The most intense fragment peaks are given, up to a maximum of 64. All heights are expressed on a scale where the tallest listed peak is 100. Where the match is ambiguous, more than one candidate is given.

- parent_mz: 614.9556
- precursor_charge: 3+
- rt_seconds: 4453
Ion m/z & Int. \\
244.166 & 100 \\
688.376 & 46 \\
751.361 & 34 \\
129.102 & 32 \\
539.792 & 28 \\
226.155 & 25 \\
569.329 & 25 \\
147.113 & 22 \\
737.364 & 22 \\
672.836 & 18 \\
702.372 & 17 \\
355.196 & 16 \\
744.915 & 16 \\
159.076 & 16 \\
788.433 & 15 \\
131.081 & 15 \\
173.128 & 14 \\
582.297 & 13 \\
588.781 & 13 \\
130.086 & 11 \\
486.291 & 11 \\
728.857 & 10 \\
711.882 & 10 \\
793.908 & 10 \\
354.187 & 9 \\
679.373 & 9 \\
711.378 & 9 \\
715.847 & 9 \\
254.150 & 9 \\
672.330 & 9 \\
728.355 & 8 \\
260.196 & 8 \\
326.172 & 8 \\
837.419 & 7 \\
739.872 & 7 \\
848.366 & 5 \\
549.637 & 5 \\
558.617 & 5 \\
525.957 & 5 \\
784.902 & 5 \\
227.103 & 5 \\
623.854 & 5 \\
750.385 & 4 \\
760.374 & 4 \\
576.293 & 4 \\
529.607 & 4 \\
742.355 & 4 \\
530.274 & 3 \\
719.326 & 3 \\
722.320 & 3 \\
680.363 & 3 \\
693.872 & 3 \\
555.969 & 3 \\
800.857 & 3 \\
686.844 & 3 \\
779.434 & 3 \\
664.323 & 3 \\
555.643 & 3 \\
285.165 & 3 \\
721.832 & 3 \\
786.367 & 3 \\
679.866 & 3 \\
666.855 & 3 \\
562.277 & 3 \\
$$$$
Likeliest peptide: ASIES[Phospho]LNRRS[Phospho]PVEPK [0.99]
PTMs: phosphorylation on S5 and phosphorylation on S10; Chemical formula: C71H125N23O30P2; Theoretical neutral mass: 1841.8438 Da; Mass error: +0.6 ppm; Share of listed intensity explained: 56%; Bond coverage: 5 of 14; Protein: AO13 ankyrin (unc-44, Q17343); Position in protein: 6063-6077; Protein's organism: Caenorhabditis elegans; Neutral mass: 1841.845 Da
Peaks accounted for: y(1)-H2O+ at 129.102, y(1)-NH3+ at 130.086, a(2)+ at 131.081, y(1)+ at 147.113, b(2)+ at 159.076, y(2)-H2O+ at 226.155, int(EP) at 227.103, y(2)+ at 244.166, b(3)-H2O+ at 254.150, y(5)++ at 285.165, int(PVE) at 326.172, y(3)-H2O+ at 355.196, y(5)+ at 569.329, parent-H3PO4+++ at 582.297, b(10)-H3PO4++ at 588.781, y(11)-H3PO4++ at 672.836, b(12)-H3PO4++ at 686.844, y(11)++ at 721.832, y(12)-H3PO4++ at 737.364, b(13)-H3PO4++ at 751.361, y(13)-H3PO4++ at 793.908, y(14)-H3PO4++ at 837.419

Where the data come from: Derived from Caenorhabditis elegans. Sample conditions: material: whole animals, neuronal proteins labelled by TurboID; genotype: pan-neuronal pkc-1(A160E) gain of function; pan-neuronal TurboID; time: young adult; extract: streptavidin-enriched proteins, phosphopeptides. Enzymatic digestion was performed using trypsin. These are HCD spectra acquired on Q Exactive HF.